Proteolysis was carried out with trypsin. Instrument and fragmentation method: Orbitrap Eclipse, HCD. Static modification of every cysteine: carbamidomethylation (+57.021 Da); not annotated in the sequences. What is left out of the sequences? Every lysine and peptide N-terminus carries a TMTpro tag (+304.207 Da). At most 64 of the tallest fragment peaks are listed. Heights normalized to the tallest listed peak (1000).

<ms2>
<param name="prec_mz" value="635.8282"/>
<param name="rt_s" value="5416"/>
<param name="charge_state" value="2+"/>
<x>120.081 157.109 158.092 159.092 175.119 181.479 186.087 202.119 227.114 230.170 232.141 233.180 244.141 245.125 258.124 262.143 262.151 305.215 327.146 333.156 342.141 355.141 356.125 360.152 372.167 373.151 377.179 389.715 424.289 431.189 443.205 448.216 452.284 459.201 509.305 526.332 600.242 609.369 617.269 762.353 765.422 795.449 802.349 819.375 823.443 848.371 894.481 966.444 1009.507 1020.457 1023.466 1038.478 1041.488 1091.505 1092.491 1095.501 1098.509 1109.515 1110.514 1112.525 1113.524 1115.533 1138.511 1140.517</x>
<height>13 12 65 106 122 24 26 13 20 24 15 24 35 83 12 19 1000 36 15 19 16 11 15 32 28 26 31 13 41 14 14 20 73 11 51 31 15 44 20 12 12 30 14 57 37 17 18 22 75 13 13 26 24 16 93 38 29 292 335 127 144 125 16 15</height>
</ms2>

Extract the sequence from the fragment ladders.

Taking the precursor at m/z 635.8282 with its charge of 2+, we get a neutral mass of 1269.642 Da.

The y series is read from the C-terminus and starts from water plus a proton (19.018):
y1 175.119: +156.101 = R
y2 262.151: +87.032 = S
y3 377.179: +115.028 = D
y4 448.216: +71.037 = A
y6 762.353: +314.137 = a gap consistent with Q + W
y7 819.375: +57.022 = G
From the last y ion up to MH+: 451.27 = F with the terminal +304.21

b ions in order from the N-terminus, measured from a proton (1.007):
b1 452.284: +451.277 = F with the terminal +304.21
b2 509.305: +57.021 = G
b4 823.443: +314.138 = a gap consistent with Q + W
b5 894.481: +71.038 = A
b6 1009.507: +115.026 = D
The last b ion falls 243.13 short of MH+ minus water, which corresponds to a gap consistent with R + S

From these steps alone: FG{314.138}ADSR.

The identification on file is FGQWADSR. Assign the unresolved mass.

QW accounts for the 314.138 gap (calc. 314.138).
Peptide mass: 1269.643 Da (calculated).

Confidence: 99%
Labelled peaks: 120.081 imm F; 157.109 y1-H2O; 158.092 y1-NH3; 159.092 imm W; 175.119 y1; 186.087 internal-GQ; 244.141 y2-H2O; 245.125 y2-NH3; 258.124 internal-WA; 262.151 y2; 305.215 intact tag; 360.152 y3-NH3; 372.167 internal-GQW; 373.151 internal-WAD; 377.179 y3; 424.289 a1; 431.189 y4-NH3; 443.205 internal-GQWA; 448.216 y4; 452.284 b1; 509.305 b2; 609.369 a3; 617.269 y5-NH3; 762.353 y6; 795.449 a4; 802.349 y7-NH3; 819.375 y7; 823.443 b4; 894.481 b5; 1009.507 b6